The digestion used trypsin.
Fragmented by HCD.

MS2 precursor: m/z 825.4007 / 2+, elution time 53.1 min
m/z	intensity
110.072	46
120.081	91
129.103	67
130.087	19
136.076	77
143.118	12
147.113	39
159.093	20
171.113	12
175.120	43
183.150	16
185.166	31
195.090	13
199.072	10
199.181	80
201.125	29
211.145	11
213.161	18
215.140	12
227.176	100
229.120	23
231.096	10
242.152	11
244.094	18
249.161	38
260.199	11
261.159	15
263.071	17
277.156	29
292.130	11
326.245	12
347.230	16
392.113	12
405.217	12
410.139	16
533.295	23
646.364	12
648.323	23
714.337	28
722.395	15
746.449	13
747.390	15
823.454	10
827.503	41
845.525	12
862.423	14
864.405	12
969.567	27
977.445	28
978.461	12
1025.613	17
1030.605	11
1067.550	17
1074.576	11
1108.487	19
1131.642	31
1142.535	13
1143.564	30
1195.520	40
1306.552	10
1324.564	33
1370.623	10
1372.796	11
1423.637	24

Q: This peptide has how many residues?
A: 15 residues.

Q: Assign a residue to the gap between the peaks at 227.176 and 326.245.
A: The gap comes to 99.069. The residue that fits is valine (V), residue mass 99.068.

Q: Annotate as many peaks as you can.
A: 147.113 y1 +K, 260.199 y2 +L, 347.230 y3 +S, 533.295 y5 +AD, 648.323 y6 +D, 747.390 y7 +V, 862.423 y8 +D, 977.445 y9 +D, 1108.487 y10 +M, 1195.520 y11 +S, 1324.564 y12 +E, 1423.637 y13 +V, 227.176 b2 +LL, 326.245 b3 +V, 129.103 y1-H2O, 130.087 y1-NH3, 1306.552 y12-H2O, 199.181 a2

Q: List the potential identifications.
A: LLVESMDDVDADSLK
Assignment confidence: 0.99
Runners-up: nothing close

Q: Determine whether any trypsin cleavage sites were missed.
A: Zero missed sites.